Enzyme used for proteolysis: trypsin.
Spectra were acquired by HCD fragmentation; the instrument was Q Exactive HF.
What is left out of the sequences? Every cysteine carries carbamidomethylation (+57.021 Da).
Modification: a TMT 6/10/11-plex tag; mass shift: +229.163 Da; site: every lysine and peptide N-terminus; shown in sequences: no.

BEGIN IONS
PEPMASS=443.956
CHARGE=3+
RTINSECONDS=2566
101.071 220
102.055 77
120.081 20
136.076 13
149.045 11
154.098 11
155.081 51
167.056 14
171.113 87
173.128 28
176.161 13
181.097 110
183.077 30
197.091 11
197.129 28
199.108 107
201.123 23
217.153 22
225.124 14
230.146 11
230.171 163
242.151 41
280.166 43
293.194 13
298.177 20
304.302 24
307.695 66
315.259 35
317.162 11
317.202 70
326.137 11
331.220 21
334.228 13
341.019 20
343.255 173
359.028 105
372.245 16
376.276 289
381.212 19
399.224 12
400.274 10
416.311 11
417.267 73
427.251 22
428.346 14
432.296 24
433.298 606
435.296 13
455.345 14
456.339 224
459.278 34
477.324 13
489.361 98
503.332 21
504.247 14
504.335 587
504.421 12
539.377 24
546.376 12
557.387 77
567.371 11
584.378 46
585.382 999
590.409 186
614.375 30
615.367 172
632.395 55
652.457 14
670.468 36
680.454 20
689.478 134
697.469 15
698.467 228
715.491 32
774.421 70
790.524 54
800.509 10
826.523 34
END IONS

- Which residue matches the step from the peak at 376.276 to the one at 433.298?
  Measured gap 57.022 versus residue mass 57.021: a match to glycine (G).

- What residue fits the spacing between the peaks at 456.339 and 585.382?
  The difference is 129.043, which corresponds to glutamate (E), residue mass 129.043.

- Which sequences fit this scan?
  1. LLELQAGK (very strong)

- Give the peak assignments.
  585.382 is b3, 433.298 is y2, 504.335 is y3, 376.276 is y1, 698.467 is b4, 456.339 is b2, 101.071 is immonium Q, 343.255 is b1, 615.367 is y4-NH3, 230.171 is cleaved tag, 557.387 is a3, 102.055 is immonium E, 632.395 is y4, 242.151 is int LQ, 670.468 is a4, 315.259 is a1, 826.523 is b5, 217.153 is y2 2+, 680.454 is b4-H2O, 428.346 is a2, 567.371 is b3-H2O

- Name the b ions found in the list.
  b1, b2, b3, b4 and b5.

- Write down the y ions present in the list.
  y1, y2, y3 and y4.